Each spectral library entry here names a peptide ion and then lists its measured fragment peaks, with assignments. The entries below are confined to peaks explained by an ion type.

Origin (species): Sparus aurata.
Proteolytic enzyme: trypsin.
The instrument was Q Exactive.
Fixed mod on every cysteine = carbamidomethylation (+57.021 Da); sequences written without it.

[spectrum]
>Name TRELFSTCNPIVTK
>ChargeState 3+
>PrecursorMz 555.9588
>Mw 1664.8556
#Peak m/z;Abundance;Ion
120.080;999;immonium F
147.112;317;y1
500.280;308;b4
647.348;287;b5
129.102;274;y1-18
130.086;183;y1-17
248.159;182;y2
133.042;180;immonium C(cam)
671.405;171;y6
347.227;151;y3
734.380;138;b6
211.143;134;int PI
831.435;130;y7
173.128;125;int VT-28
716.368;124;b6-18
183.148;112;int PI-28
619.353;108;a5
817.415;106;b7-18
472.286;85;a4
387.197;84;b3
835.427;84;b7
275.079;82;int CN
201.122;75;int VT
325.185;69;int NPI
310.211;69;int PIV
279.185;61;y5^2
706.384;51;a6
807.431;47;a7
932.485;44;y8
1109.500;42;b9
411.258;41;int PIVT
460.311;37;y4
424.254;35;int NPIV
241.128;31;b2-17
1019.514;30;y9
995.454;29;b8
212.102;28;int NP
230.149;27;y2-18
Chance of being right: 0.99

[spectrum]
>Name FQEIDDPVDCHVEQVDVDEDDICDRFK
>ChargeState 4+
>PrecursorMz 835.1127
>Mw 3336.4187
#Peak m/z;Abundance;Ion
276.133;999;b2
864.039;539;y21^3
405.174;450;b3
1295.547;394;y21^2
1197.509;385;y9
1312.542;383;y10
259.107;365;b2-17
1411.599;332;y11
838.419;272;y6
725.335;272;y5
1059.974;225;y17^2
708.314;216;y5-17
941.908;213;y15^2
1068.468;209;y8
1179.506;207;y9-18
590.258;206;y9-18^2
450.281;202;y3
1526.636;202;y12
1410.588;196;y23^2
706.308;181;y11^2
953.447;172;y7
991.436;163;y16^2
599.263;158;y9^2
388.149;149;b3-17
1625.699;139;y13
656.774;130;y10^2
328.113;122;int DDP
Chance of being right: 0.99

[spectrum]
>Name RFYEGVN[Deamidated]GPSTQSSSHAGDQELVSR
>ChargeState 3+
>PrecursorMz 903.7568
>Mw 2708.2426
#Peak m/z;Abundance;Ion
867.396;999;b7
974.485;706;y9
921.929;390;y18^2
898.080;347;parent-17^3
924.417;291;b8
731.402;288;y6
752.368;274;b6
556.276;219;y10^2
1111.546;203;y10
1372.636;175;y13
596.280;163;b4
1198.576;158;y11
1599.701;145;b15 isotope
897.746;139;parent-18^3
262.150;138;y2
1285.609;133;y12
1598.704;131;b15
724.377;127;a6
474.302;120;y4
1581.693;118;b15-18 isotope
599.791;113;y11^2
686.823;112;y13^2
859.879;102;b16-18^2 isotope
1118.473;94;b21^2
989.927;94;b19^2
979.441;91;y19^2
1337.617;89;b12
1580.678;82;b15-18
1108.498;79;b10
212.102;77;int TQ-18
1320.568;76;b12-17
1209.540;64;b11
859.375;64;b16-18^2
1511.661;63;b14
742.339;58;y14-17^2
603.345;57;y5
209.102;55;int HA
912.920;54;y18-18^2
258.107;53;int QE
197.102;53;int SH-28
467.238;53;b3
1424.631;52;b13
230.112;50;int TQ
361.218;50;y3
1483.674;49;y14-17
669.310;48;b12^2
1175.013;46;b22^2
216.097;46;int QS
790.852;45;b15-18^2
225.097;45;int SH
970.921;44;y19-17^2
846.429;44;y7
932.411;43;b18^2
Chance of being right: 0.99

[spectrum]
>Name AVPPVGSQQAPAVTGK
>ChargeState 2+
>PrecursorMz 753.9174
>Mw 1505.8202
#Peak m/z;Abundance;Ion
668.860;999;y14^2
305.180;235;y3
129.102;213;y1-18
147.112;124;y1
204.133;124;y2
620.334;123;y13^2
572.337;94;y6
1032.540;83;b11
1043.545;70;y11
130.086;64;y1-17
169.133;52;int VP-28
169.096;51;int AP
643.372;45;y7
143.117;42;a2
171.112;41;b2
186.123;37;y2-18
197.127;36;int VP
659.852;35;y14-18^2
404.248;31;y4
201.122;28;int VT
351.200;28;int PPVG
294.179;28;int VPP
268.164;26;b3
216.096;26;int SQ
195.112;26;int PP
1142.603;24;y12
258.143;22;int VTG
771.431;20;y8
571.805;19;y12^2
1336.712;19;y14
240.133;19;int APA
183.112;17;int VT-18
Chance of being right: 0.99

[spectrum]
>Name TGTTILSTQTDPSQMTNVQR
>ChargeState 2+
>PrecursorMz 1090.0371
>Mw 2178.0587
#Peak m/z;Abundance;Ion
1060.512;999;y9
1592.718;487;y14
1705.801;356;y15
1276.582;300;y11
1505.696;207;y13
456.242;206;b5-18
1404.642;154;y12
343.159;147;b4-18
617.333;139;y5
1175.542;121;y10
446.259;106;a5
569.325;104;b6-18
175.118;97;y1
587.336;86;b6
303.175;70;y2
1688.785;64;y15-17
242.112;62;b3-18
1488.676;60;y13-17
361.168;55;b4
402.239;55;y3
474.255;51;b5
215.138;48;int TI
748.373;44;y6
Chance of being right: 0.99